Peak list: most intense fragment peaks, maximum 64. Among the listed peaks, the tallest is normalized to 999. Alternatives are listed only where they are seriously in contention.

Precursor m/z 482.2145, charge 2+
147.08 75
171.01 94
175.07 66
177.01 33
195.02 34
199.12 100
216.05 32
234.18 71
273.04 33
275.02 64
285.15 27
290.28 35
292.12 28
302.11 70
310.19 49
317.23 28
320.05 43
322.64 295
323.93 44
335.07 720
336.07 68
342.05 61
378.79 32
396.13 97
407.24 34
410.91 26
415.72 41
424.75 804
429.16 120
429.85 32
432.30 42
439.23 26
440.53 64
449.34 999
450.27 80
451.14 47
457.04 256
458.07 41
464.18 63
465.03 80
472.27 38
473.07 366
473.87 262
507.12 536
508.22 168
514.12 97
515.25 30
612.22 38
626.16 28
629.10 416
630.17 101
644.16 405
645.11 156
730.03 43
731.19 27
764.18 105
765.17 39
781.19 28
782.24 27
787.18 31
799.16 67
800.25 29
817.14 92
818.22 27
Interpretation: DGFHGDTSK 0.99
Molecular formula: C40H58N12O16
Monoisotopic mass: 962.4094 Da
Error: +5.3 ppm
Backbone bonds with an ion: 8 of 8
Protein match: Methionine aminopeptidase (map, P0AE20)
Protein positions: 103-111
Observed mass: 962.414 Da
Stretches of unproven order: none
Interpreted peaks:
y1 147.08
y2-H2O 216.05
y2 234.18
a3 292.12
b3 320.05
y6++ 322.64
y3 335.07
y7++ 396.13
y8++ 424.75
b4 457.04
b4 13C 458.07
parent-H2O++ 473.07
y5 507.12
y5 13C 508.22
b5 514.12
b5 13C 515.25
y6-H2O 626.16
b6 629.10
b6 13C 630.17
y6 644.16
y6 13C 645.11
b8-H2O 799.16
b8-H2O 13C 800.25
b8 817.14
b8 13C 818.22

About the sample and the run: Sample from Escherichia coli. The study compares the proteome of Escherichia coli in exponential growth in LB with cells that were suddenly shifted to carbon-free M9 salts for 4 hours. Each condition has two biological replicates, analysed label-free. Sample details: material: cells. The peptides come from proteins digested with trypsin. Instrument: LTQ Orbitrap Elite; fragmentation: CID. MS2 resolution: low (0.5 m/z tolerance).